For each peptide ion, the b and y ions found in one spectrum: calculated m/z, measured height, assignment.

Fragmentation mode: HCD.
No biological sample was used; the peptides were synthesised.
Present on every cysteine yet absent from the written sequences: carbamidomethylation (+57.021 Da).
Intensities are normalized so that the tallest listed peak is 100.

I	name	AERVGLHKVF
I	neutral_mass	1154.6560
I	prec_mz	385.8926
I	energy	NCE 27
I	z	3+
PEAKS
pk 166.086 49 <y1>
pk 179.098 2 <b3^2>
pk 201.087 4 <b2>
pk 257.143 3 <b5^2>
pk 265.155 5 <y2>
pk 265.658 30 <y4^2>
pk 322.200 5 <y5^2>
pk 350.711 3 <y6^2>
pk 357.188 9 <b3>
pk 382.214 14 <b7^2>
pk 393.250 15 <y3>
pk 400.245 1 <y7^2>
pk 446.262 100 <b8^2>
pk 456.257 3 <b4>
pk 478.295 10 <y8^2>
pk 495.796 64 <b9^2>
pk 513.278 47 <b5>
pk 530.309 25 <y4>
pk 542.817 20 <y9^2>
pk 626.362 32 <b6>
pk 643.393 2 <y5>
pk 700.414 2 <y6>
pk 763.421 20 <b7>
END

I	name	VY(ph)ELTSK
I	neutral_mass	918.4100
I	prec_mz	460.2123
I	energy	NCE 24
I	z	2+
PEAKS
pk 147.113 14 <y1>
pk 234.145 18 <y2>
pk 335.193 20 <y3>
pk 343.105 35 <b2>
pk 448.277 11 <y4>
pk 472.148 26 <b3>
pk 577.319 46 <y5>
pk 585.232 14 <b4>
pk 686.280 6 <b5>
pk 773.312 2 <b6>
pk 820.349 100 <y6>
END

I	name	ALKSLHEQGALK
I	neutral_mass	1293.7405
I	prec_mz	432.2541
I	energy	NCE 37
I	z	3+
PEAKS
pk 147.113 100 <y1>
pk 185.128 24 <b2>
pk 260.197 42 <y2>
pk 313.223 3 <b3>
pk 325.703 9 <b6^2>
pk 331.234 9 <y3>
pk 388.255 30 <y4>
pk 390.224 5 <b7^2>
pk 391.711 67 <y7^2>
pk 400.255 8 <b4>
pk 448.253 14 <y8^2>
pk 454.253 6 <b8^2>
pk 482.764 18 <b9^2>
pk 491.769 18 <y9^2>
pk 513.340 4 <b5>
pk 516.314 21 <y5>
pk 518.283 1 <b10^2>
pk 555.817 18 <y10^2>
pk 612.359 3 <y11^2>
pk 645.357 37 <y6>
pk 650.398 6 <b6>
pk 779.441 3 <b7>
pk 782.416 29 <y7>
pk 895.500 7 <y8>
pk 964.521 10 <b9>
pk 982.532 16 <y9>
pk 1035.558 2 <b10>
END

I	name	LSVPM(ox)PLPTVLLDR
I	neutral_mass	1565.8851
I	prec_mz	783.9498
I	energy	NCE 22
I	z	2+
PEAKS
pk 544.280 1 <b5>
pk 634.358 100 <y11^2>
pk 683.892 6 <y12^2>
pk 813.483 2 <y7>
pk 1023.620 5 <y9>
pk 1267.708 3 <y11>
END

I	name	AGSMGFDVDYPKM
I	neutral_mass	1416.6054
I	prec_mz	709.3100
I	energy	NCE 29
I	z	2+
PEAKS
pk 129.066 6 <b2>
pk 216.098 35 <b3>
pk 278.153 13 <y2>
pk 347.138 2 <b4>
pk 375.206 73 <y3>
pk 404.160 2 <b5>
pk 538.269 23 <y4>
pk 551.228 2 <b6>
pk 601.765 6 <y10^2>
pk 645.281 2 <y11^2>
pk 653.296 15 <y5>
pk 666.255 4 <b7>
pk 752.365 13 <y6>
pk 867.392 29 <y7>
pk 880.351 3 <b9>
pk 1014.460 27 <y8>
pk 1071.482 100 <y9>
pk 1202.522 14 <y10>
pk 1289.554 4 <y11>
END

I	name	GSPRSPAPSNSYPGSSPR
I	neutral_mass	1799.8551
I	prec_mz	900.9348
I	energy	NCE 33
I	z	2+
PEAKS
pk 175.119 67 <y1>
pk 272.172 33 <y2>
pk 398.215 67 <b4>
pk 485.247 33 <b5>
pk 600.310 67 <y6>
pk 1148.533 100 <y11>
pk 1201.560 67 <b12>
pk 1316.623 100 <y13>
pk 1403.655 67 <y14>
END

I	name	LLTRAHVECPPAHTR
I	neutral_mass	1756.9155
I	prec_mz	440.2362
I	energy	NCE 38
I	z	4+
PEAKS
pk 175.119 22 <y1>
pk 207.116 8 <y3^2>
pk 227.175 4 <b2>
pk 276.167 37 <y2>
pk 291.161 22 <y5^2>
pk 339.688 39 <y6^2>
pk 346.714 16 <b6^2>
pk 396.248 7 <b7^2>
pk 413.226 33 <y3>
pk 419.703 3 <y7^2>
pk 460.769 18 <b8^2>
pk 484.263 36 <y4>
pk 484.324 3 <b4>
pk 540.785 20 <b9^2>
pk 555.361 4 <b5>
pk 581.315 100 <y5>
pk 678.368 75 <y6>
pk 692.420 22 <b6>
pk 766.381 1 <y13^2>
pk 791.489 2 <b7>
pk 838.399 14 <y7>
pk 920.531 4 <b8>
pk 967.441 9 <y8>
pk 1066.510 1 <y9>
END

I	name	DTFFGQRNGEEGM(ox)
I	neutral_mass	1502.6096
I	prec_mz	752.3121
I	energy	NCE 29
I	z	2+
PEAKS
pk 166.053 100 <y1>
pk 217.082 31 <b2>
pk 223.075 94 <y2>
pk 352.117 11 <y3>
pk 364.150 31 <b3>
pk 511.219 9 <b4>
pk 538.181 8 <y5>
pk 568.240 6 <b5>
pk 570.741 18 <y10^2>
pk 644.275 15 <y11^2>
pk 808.325 30 <y7>
pk 852.400 18 <b7>
pk 936.384 15 <y8>
pk 966.443 9 <b8>
pk 993.405 97 <y9>
pk 1140.474 50 <y10>
pk 1152.507 30 <b10>
pk 1281.549 38 <b11>
pk 1338.571 15 <b12>
END

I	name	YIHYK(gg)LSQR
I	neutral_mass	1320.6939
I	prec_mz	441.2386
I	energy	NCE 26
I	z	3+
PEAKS
pk 175.119 9 <y1>
pk 195.608 2 <y3^2>
pk 252.150 3 <y4^2>
pk 277.155 9 <b2>
pk 303.178 13 <y2>
pk 373.219 3 <y5^2>
pk 390.210 90 <y3>
pk 410.211 10 <b5^2>
pk 414.214 30 <b3>
pk 454.751 13 <y6^2>
pk 466.753 19 <b6^2>
pk 503.294 65 <y4>
pk 510.269 1 <b7^2>
pk 523.281 100 <y7^2>
pk 577.277 9 <b4>
pk 579.823 44 <y8^2>
pk 745.432 9 <y5>
pk 819.415 6 <b5>
pk 908.495 18 <y6>
pk 932.499 2 <b6>
END

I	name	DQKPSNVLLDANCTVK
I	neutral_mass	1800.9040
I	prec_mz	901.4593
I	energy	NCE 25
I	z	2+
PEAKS
pk 147.113 3 <y1>
pk 244.093 30 <b2>
pk 246.181 1 <y2>
pk 372.188 8 <b3>
pk 507.260 3 <y4>
pk 621.302 4 <y5>
pk 670.315 1 <b6>
pk 692.340 17 <y6>
pk 715.869 10 <y13^2>
pk 769.384 7 <b7>
pk 779.917 37 <y14^2>
pk 807.367 14 <y7>
pk 843.946 51 <y15^2>
pk 882.468 4 <b8>
pk 920.451 13 <y8>
pk 995.552 6 <b9>
pk 1033.535 24 <y9>
pk 1110.579 7 <b10>
pk 1132.603 6 <y10>
pk 1246.646 4 <y11>
pk 1333.678 4 <y12>
pk 1430.731 100 <y13>
pk 1655.806 2 <b15>
END

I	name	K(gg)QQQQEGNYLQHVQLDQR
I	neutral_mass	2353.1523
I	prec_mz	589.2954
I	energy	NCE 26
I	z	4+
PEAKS
pk 175.119 2 <y1>
pk 250.135 5 <b3^2>
pk 303.178 38 <y2>
pk 314.164 25 <b4^2>
pk 371.204 20 <b2>
pk 378.193 15 <b5^2>
pk 418.204 4 <y3>
pk 433.898 4 <y10^3>
pk 442.715 14 <b6^2>
pk 448.241 12 <y7^2>
pk 471.225 3 <b7^2>
pk 471.913 2 <y11^3>
pk 490.920 1 <y12^3>
pk 499.262 21 <b3>
pk 512.270 18 <y8^2>
pk 528.247 3 <b8^2>
pk 531.289 7 <y4>
pk 568.812 36 <y9^2>
pk 576.620 3 <y14^3>
pk 609.779 5 <b9^2>
pk 619.306 1 <y15^3>
pk 627.321 21 <b4>
pk 650.344 39 <y10^2>
pk 659.347 13 <y5>
pk 661.993 2 <y16^3>
pk 707.365 27 <y11^2>
pk 727.354 16 <b17^3>
pk 735.876 100 <y12^2>
pk 755.379 10 <b5>
pk 758.416 7 <y6>
pk 800.397 43 <y13^2>
pk 848.414 1 <b13^2>
pk 864.427 7 <y14^2>
pk 884.422 3 <b6>
pk 895.474 8 <y7>
pk 941.444 3 <b7>
pk 1023.533 4 <y8>
pk 1055.486 1 <b8>
pk 1136.617 1 <y9>
END

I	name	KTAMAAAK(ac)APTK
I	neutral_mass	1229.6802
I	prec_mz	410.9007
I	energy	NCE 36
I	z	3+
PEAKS
pk 147.113 26 <y1>
pk 173.110 3 <y3^2>
pk 230.150 13 <b2>
pk 248.160 29 <y2>
pk 252.136 3 <b5^2>
pk 293.682 4 <y5^2>
pk 301.187 12 <b3>
pk 329.200 1 <y6^2>
pk 345.213 100 <y3>
pk 416.250 52 <y4>
pk 432.228 14 <b4>
pk 503.265 26 <b5>
pk 574.302 11 <b6>
pk 586.356 23 <y5>
pk 645.339 5 <b7>
pk 657.393 24 <y6>
pk 728.430 7 <y7>
END

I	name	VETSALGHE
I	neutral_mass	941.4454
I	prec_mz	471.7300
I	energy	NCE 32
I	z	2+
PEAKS
pk 148.060 2 <y1>
pk 229.118 72 <b2>
pk 285.119 56 <y2>
pk 330.166 4 <b3>
pk 342.141 67 <y3>
pk 455.225 33 <y4>
pk 526.262 28 <y5>
pk 613.294 35 <y6>
pk 714.342 100 <y7>
pk 843.384 26 <y8>
END

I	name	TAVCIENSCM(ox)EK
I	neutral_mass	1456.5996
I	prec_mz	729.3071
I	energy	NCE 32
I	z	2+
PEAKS
pk 147.113 5 <y1>
pk 173.092 100 <b2>
pk 272.160 29 <b3>
pk 276.155 3 <y2>
pk 423.191 10 <y3>
pk 432.191 17 <b4>
pk 545.275 2 <b5>
pk 583.221 11 <y4>
pk 593.730 8 <y9^2>
pk 643.265 4 <y10^2>
pk 670.253 22 <y5>
pk 784.296 41 <y6>
pk 913.339 80 <y7>
pk 1026.423 53 <y8>
pk 1186.454 61 <y9>
pk 1285.522 12 <y10>
END